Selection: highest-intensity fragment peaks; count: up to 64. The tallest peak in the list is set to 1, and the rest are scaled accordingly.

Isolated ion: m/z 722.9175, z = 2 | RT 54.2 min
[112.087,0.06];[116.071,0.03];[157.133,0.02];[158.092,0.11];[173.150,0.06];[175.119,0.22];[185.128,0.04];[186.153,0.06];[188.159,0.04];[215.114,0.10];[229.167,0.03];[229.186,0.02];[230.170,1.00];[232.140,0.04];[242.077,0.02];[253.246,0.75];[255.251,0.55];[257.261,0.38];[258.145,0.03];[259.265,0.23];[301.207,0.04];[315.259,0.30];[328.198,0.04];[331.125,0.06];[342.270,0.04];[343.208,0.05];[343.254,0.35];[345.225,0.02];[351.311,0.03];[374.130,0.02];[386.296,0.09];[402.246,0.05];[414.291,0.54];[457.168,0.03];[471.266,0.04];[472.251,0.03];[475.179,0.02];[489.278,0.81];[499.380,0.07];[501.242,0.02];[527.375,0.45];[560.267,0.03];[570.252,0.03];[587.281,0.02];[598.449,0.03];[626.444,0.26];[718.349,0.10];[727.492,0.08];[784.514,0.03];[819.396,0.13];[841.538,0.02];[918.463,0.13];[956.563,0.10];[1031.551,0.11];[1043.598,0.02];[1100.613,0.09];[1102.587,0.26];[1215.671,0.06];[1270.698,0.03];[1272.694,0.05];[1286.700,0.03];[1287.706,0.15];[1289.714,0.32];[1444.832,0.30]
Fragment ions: y1 = 175.119; y2 = 232.140; y3 = 345.225; y4 = 402.246; y5 = 489.278; y8 = 718.349; y9 = 819.396; y10 = 918.463; y11 = 1031.551; y12 = 1102.587; b1 = 343.254; b2 = 414.291; b3 = 527.375; b4 = 626.444; b5 = 727.492; b6 = 784.514; b7 = 841.538; b8 = 956.563; b9 = 1043.598; b10 = 1100.613; y1-NH3 = 158.092; y2-NH3 = 215.114; y3-NH3 = 328.198; y5-H2O = 471.266; y5-NH3 = 472.251; y6-NH3 = 587.281; a1 = 315.259; a2 = 386.296; a3 = 499.380; a4 = 598.449; precursor = 1444.832; internal AL-CO = 157.133; internal AL = 185.128; internal VTG = 258.145; internal TGGD = 331.125; imm(R-NH3) = 112.087; cleaved tag = 230.170
Possible peptides:
* (tmt)-IALVTGGDSGIGR [0.99]
Mods: a TMT 6/10/11-plex tag on the N-terminus; Formula: C59[13C]4H110N17[15N]O20; Calculated mass: 1443.8248 Da; Intensity explained: 66%; Bonds covered: 12 of 12; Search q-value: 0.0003; Protein match: NADPH-dependent aldehyde reductase 1 (KIW84_030484, A0A9D4XPH4); Observed mass: 1443.820 Da; Order not shown by the fragments: none

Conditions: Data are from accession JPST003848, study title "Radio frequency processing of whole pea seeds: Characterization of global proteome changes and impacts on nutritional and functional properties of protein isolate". Material from Lathyrus oleraceus subsp. oleraceus was analysed. The sample: material: seed protein isolate. Digest: trypsin. MS/MS acquired on Q Exactive.